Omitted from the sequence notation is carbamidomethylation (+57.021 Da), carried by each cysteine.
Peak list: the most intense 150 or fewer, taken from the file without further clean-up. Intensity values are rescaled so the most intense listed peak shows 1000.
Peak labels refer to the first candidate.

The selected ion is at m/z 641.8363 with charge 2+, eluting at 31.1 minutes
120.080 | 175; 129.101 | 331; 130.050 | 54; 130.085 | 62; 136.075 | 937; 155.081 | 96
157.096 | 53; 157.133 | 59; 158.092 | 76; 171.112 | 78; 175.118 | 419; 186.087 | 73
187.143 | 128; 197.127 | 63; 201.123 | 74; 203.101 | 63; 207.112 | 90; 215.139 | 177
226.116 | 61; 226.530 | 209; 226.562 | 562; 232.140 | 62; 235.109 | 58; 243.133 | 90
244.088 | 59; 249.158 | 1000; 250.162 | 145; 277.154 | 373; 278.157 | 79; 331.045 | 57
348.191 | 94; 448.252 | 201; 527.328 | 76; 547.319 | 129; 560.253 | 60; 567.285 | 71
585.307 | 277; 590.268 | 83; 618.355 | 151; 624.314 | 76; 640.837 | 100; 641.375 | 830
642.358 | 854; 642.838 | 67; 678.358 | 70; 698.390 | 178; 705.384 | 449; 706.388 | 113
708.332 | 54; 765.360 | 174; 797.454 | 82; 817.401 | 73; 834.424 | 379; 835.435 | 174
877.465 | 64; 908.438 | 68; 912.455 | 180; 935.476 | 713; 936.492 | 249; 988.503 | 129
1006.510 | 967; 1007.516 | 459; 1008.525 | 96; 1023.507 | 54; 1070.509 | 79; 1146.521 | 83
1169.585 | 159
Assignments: {"249.158": "a(2)", "1006.510": "y(10)", "136.075": "Y immonium", "935.476": "y(9)", "1007.516": "y(10) iso1", "705.384": "y(7)", "175.118": "y(1)", "834.424": "y(8)", "277.154": "b(2)", "448.252": "y(4)", "835.435": "y(8) iso1", "1169.585": "y(11)", "618.355": "y(6)", "250.162": "a(2) iso1", "547.319": "y(5)", "988.503": "y(10)-H2O", "706.388": "y(7) iso1", "1008.525": "y(10) iso2", "348.191": "b(3)", "207.112": "internal YA-CO", "278.157": "b(2) iso1", "171.112": "internal AV", "158.092": "y(1)-NH3", "201.123": "internal VT", "817.401": "b(8)-H2O", "235.109": "internal YA"}
Leading candidate: LYATESAVTATR
Probability: 99%
Mods: none | Formula: C55H91N15O20 | Mass error: +1.2 ppm | Measured neutral mass: 1281.658 Da

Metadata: Digestion enzyme: trypsin. Measured on Orbitrap Exploris 480.